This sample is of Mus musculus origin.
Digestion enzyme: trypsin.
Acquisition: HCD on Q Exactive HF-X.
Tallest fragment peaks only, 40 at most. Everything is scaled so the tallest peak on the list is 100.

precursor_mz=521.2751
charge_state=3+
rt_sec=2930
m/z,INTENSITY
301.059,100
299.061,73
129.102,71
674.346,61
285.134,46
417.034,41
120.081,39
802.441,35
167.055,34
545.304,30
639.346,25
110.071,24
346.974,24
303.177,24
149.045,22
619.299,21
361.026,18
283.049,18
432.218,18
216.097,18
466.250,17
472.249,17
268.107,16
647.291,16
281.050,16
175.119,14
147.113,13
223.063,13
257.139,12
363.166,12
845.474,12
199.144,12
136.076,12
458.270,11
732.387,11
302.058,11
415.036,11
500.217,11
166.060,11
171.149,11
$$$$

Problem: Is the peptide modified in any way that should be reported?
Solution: The answer is no.

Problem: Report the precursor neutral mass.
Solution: 1560.803 Da, where the mass equals 3 times (m/z − 1.00728).

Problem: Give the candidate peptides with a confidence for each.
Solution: {"FHTNFLKEIEQR": 0.99}

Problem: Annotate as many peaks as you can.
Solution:
y5: 674.346
b2: 285.134
immonium F: 120.081
y6: 802.441
y4: 545.304
y10²⁺: 639.346
immonium H: 110.071
y2: 303.177
a5: 619.299
y3: 432.218
y11³⁺: 472.249
b5: 647.291
y1: 175.119
a2: 257.139
int TNF: 363.166
y7²⁺: 458.270